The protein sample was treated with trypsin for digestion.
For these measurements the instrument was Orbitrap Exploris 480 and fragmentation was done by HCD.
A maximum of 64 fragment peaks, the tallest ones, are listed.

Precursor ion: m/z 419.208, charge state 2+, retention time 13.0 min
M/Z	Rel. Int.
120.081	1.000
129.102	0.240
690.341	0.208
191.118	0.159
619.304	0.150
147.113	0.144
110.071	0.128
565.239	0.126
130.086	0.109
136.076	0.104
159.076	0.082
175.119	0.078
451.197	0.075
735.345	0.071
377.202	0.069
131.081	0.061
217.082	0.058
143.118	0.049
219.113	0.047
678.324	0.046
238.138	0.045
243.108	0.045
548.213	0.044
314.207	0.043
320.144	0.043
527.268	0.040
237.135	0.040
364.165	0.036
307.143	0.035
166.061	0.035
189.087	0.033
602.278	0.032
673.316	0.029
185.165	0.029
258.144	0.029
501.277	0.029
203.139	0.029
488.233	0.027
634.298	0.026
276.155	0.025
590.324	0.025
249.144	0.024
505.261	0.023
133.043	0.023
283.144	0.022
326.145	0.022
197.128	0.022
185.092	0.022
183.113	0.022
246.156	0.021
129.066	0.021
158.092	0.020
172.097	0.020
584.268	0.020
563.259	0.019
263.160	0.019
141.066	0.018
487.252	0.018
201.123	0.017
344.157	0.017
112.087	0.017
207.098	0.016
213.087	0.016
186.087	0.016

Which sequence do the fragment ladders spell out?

The precursor has m/z 419.208 and charge 2+, which gives a neutral mass of 836.401 Da.

y ladder, starting at 19.018 for water plus a proton, read from the C-terminus:
y1 147.113: +128.095 = K
y2 276.155: +129.042 = E
y3 377.202: +101.047 = T
y4 505.261: +128.059 = Q
y5 619.304: +114.043 = N
y6 690.341: +71.037 = A
How far from the last y ion to MH+? 147.07 = F

Match: FANQTEK, calculated mass 836.403 Da.

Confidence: 99%
Assigned peaks: 120.08 (Imm-F), 129.10 (y1-H2O+), 690.34 (y6+), 191.12 (a2+), 619.30 (y5+), 147.11 (y1+), 130.09 (y1-NH3+), 377.20 (y3+), 219.11 (b2+), 243.11 (NQ internal), 602.28 (y5-NH3+), 673.32 (y6-NH3+), 258.14 (y2-H2O+), 488.23 (y4-NH3+), 276.16 (y2+), 505.26 (y4+), 326.15 (NQT-H2O internal), 158.09 (AN-CO internal), 487.25 (y4-H2O+), 344.16 (NQT internal), 186.09 (AN internal)